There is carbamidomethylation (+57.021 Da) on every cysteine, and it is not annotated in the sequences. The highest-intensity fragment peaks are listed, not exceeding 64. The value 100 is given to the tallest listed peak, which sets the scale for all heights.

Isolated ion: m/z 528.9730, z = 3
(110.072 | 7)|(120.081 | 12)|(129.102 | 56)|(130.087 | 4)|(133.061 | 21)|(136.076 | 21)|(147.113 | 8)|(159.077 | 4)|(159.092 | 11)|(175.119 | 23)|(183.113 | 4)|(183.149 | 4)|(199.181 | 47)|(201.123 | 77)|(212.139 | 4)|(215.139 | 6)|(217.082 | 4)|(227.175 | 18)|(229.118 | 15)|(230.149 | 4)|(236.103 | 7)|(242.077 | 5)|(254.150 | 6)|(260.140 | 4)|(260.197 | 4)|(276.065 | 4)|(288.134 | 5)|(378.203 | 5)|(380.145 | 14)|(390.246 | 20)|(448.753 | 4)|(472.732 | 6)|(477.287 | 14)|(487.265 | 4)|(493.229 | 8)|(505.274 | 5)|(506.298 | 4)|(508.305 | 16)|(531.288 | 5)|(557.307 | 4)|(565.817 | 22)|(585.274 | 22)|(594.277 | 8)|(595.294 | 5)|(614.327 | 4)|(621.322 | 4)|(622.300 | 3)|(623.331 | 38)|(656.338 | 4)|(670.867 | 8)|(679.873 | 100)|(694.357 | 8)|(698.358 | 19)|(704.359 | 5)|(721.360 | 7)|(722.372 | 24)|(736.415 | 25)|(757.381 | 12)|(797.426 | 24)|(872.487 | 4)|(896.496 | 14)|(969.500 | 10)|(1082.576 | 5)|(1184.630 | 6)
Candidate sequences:
- LLIDDQLLRN[Deamidated]SKR	near certain, 98%
Mods: deamidation on N10
Formula: C68H121N21O22
Precursor error: -1.5 ppm
Matched intensity: 49%
Bonds covered: 8 of 12
Protein match: Laminin subunit alpha-3 (LAMA3, Q16787)
Residues whose order the peaks leave open: Q6-R9, S11-K12
Peak identities:
m/z 175.119: y(1)
m/z 199.181: a(2)
m/z 201.123: int. ID-CO
m/z 227.175: b(2)
m/z 229.118: int. ID
m/z 390.246: y(3)
m/z 487.265: y(4)-H2O
m/z 505.274: y(4)
m/z 508.305: y(8)^2+
m/z 557.307: y(9)-NH3^2+
m/z 565.817: y(9)^2+
m/z 614.327: y(10)-H2O^2+
m/z 623.331: y(10)^2+
m/z 670.867: y(11)-H2O^2+
m/z 679.873: y(11)^2+
m/z 736.415: y(12)^2+

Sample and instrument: Taxon: Homo sapiens. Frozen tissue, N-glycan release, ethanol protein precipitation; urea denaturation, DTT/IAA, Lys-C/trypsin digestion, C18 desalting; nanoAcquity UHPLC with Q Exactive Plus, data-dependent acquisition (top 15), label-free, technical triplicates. Conditions of this sample: material: lung tissue; clinical group: adjacent non-malignant lung tissue; method: nanoLC-MS/MS, Q Exactive Plus, data-dependent, label-free. The digestion used trypsin. The method of fragmentation was HCD.